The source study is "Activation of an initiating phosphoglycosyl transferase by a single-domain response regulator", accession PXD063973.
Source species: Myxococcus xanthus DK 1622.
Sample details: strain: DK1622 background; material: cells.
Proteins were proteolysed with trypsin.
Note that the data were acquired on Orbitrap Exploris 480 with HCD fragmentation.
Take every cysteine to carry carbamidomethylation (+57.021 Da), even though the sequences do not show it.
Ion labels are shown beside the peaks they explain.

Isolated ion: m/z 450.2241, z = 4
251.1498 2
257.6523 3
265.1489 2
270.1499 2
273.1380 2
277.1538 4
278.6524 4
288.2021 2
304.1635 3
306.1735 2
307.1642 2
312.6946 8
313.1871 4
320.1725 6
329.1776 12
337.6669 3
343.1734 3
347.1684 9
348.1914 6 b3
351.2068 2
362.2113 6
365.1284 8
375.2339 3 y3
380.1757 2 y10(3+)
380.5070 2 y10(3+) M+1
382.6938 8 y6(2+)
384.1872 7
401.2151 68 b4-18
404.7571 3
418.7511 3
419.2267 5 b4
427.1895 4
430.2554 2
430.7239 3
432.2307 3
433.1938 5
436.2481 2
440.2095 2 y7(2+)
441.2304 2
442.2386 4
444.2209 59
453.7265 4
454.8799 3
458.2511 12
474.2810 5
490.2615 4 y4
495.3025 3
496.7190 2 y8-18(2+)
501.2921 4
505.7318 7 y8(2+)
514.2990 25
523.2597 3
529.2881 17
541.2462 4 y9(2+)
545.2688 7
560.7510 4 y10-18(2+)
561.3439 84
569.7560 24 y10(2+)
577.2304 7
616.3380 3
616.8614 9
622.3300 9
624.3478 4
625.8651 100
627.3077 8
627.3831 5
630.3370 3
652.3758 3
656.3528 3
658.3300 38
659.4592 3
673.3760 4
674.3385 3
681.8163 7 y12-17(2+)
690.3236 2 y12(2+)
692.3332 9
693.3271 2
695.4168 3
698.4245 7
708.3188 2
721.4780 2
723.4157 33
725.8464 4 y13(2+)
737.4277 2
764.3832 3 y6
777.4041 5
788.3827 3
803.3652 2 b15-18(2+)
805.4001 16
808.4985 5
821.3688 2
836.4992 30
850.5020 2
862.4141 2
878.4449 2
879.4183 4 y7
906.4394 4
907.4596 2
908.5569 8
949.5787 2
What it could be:
#1 AYLAQLGAMDHHDLSR, 99%
Theoretical neutral mass: 1796.8628 Da | Error: +2.5 ppm | Explained intensity: 19% | Bonds covered: 9 of 15 | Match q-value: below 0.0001 | Organism: Myxococcus xanthus | Stretches of unproven order: A1-L3, Q5-L6, L14-R16
Probably co-isolated: VEGRPIAILPER/3 at m/z 450.60, with y2 = 304.1635, b4 = 442.2386, y4 = 514.2990, y5 = 627.3831, b6 = 652.3758, y6 = 698.4245, b7 = 723.4157, b8 = 836.4992, y8 = 908.5569, b9 = 949.5787